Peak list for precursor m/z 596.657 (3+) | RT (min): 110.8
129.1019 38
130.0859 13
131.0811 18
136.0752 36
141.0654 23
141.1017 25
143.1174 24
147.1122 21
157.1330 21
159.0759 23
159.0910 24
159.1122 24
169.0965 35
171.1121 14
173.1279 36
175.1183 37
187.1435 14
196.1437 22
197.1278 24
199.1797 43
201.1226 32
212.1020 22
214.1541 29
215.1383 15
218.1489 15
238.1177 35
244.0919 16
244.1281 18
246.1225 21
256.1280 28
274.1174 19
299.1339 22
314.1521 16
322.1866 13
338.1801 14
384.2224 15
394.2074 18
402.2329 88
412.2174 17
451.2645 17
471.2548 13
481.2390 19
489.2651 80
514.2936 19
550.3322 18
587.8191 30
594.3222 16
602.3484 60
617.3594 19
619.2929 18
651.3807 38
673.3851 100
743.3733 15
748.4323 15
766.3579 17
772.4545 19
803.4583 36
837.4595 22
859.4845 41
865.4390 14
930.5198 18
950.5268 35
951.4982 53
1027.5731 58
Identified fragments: 147.1122 [y1 +K], 218.1489 [y2 +A], 402.2329 [y4 +PS], 489.2651 [y5 +S], 602.3484 [y6 +I], 673.3851 [y7 +A], 772.4545 [y8 +V], 859.4845 [y9 +S], 930.5198 [y10 +A], 1027.5731 [y11 +P], 514.2936 [y11²⁺], 159.0759 [b2 +GT], 129.1019 [y1-H2O], 130.0859 [y1-NH3], 201.1226 [y2-NH3], 384.2224 [y4-H2O], 471.2548 [y5-H2O], 141.0654 [b2-H2O], 212.1020 [b3-H2O], 299.1339 [b4-H2O], 412.2174 [b5-H2O], 743.3733 [b8-H2O], 131.0811 [a2], 141.1017 [PA-CO internal], 143.1174 [VA-CO internal], 169.0965 [PA internal], 171.1121 [VA internal], 238.1177 [PAS-H2O internal], 256.1280 [PAS internal]
Best candidate: GTASIMSIPASVAISPSAK
Chance of being right: 99%
Molecular formula: C77H134N20O26S | Theoretical neutral mass: 1786.9499 Da | Share of listed intensity explained: 53% | Bond coverage: 11 of 18 | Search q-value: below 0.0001 | Species: Sparus aurata | Precursor neutral mass: 1786.949 Da | Order taken from the database: G1-T2, A3-I8, P16-S17
Probably mixed in: QINWTVLYR/2 at m/z 596.83, with 175.1183 [y1], 338.1801 [y2], 451.2645 [y3], 550.3322 [y4], 651.3807 [y5], 837.4595 [y6], 951.4982 [y7]

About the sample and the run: Source species: Sparus aurata. Experimental condition: material: skin mucus; treatment: hypoxia. The proteins had been digested by trypsin. Acquisition was done on Q Exactive.